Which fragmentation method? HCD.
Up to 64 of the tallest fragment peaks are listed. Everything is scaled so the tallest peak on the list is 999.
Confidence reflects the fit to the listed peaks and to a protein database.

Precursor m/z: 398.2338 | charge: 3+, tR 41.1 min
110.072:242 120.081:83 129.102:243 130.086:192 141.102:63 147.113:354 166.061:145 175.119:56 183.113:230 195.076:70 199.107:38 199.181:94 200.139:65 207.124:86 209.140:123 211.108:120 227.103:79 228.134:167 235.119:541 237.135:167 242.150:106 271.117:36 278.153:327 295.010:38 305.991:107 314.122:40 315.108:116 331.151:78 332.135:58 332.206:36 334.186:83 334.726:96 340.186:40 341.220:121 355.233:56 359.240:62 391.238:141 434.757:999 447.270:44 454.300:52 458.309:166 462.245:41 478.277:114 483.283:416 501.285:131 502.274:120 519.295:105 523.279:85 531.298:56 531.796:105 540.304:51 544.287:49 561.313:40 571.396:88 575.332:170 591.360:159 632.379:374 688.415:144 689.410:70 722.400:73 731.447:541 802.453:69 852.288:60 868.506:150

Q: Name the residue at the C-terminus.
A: The residue is lysine (K).

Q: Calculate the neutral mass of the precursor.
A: Evaluating 3 × (m/z − 1.00728) gives 1191.680 Da.

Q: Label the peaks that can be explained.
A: 147.113: y1 +K, 278.153: y2 +M, 391.238: y3 +I, 519.295: y4 +Q, 632.379: y5 +L, 731.447: y6 +V, 868.506: y7 +H, 434.757: y7++, 483.283: y8++ +P, 540.304: y9++ +N, 228.134: b2 +IN, 462.245: b4 +PH, 561.313: b5 +V, 802.453: b7 +LQ, 129.102: y1-H2O, 130.086: y1-NH3, 501.285: y4-H2O, 502.274: y4-NH3, 531.796: y9-NH3++, 211.108: b2-NH3, 544.287: b5-NH3, 200.139: a2, 207.124: int(PH-CO), 209.140: int(HV-CO), 235.119: int(PH), 237.135: int(HV), 242.150: int(LQ), 334.186: int(PHV), 341.220: int(VLQ), 355.233: int(LQI), 447.270: int(PHVL), 454.300: int(VLQI), 478.277: int(HVLQ), 575.332: int(PHVLQ), 688.415: int(PHVLQI), 110.072: Imm-H

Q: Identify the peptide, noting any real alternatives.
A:
1. INPHVLQIMK: 0.99

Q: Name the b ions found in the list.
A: b2, b4, b5 and b7.

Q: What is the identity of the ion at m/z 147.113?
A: The peak at m/z 147.113 is y1: the last residue (K), charge 1+.

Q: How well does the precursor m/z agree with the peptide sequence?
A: The m/z should be 398.2339 in theory, so the error is -0.2 ppm.